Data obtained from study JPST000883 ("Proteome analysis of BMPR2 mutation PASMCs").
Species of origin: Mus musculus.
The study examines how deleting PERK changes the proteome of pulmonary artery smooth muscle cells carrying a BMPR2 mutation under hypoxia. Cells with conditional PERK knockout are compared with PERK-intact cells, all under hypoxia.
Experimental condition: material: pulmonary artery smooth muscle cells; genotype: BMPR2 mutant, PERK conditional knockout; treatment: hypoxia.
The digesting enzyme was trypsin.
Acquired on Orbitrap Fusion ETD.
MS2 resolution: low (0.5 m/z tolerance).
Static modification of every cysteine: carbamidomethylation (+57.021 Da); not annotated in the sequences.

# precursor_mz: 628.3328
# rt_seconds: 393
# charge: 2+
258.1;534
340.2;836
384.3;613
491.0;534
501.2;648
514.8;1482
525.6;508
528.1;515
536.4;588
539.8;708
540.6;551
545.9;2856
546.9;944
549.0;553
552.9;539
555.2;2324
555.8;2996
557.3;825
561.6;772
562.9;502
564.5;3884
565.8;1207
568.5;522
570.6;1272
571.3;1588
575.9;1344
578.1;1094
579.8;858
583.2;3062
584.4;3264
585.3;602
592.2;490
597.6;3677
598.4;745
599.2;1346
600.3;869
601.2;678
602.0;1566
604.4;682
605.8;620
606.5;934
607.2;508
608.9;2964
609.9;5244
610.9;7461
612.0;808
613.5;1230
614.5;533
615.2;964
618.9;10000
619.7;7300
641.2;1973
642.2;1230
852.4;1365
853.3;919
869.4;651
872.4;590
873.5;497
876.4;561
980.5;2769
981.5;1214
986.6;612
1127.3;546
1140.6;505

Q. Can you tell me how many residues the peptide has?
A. It has 10 residues.

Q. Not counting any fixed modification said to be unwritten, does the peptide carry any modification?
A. No, none.

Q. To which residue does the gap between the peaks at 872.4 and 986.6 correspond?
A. Taking the difference yields 114.2, in agreement with asparagine (N), residue mass 114.0.

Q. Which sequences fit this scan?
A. LRNPCPNKEK
How sure: confident

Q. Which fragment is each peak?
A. 258.1: y2-H2O, 384.3: b3, 501.2: y4-NH3, 615.2: y5, 618.9: precursor-H2O++, 641.2: b5, 852.4: b7, 853.3: b7 isotope, 872.4: y7, 980.5: b8, 981.5: b8 isotope, 986.6: y8

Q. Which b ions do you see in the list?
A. b3, b5, b7 and b8.

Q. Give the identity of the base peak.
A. What appears at m/z 618.9 is precursor-H2O++, namely the whole peptide after loss of water.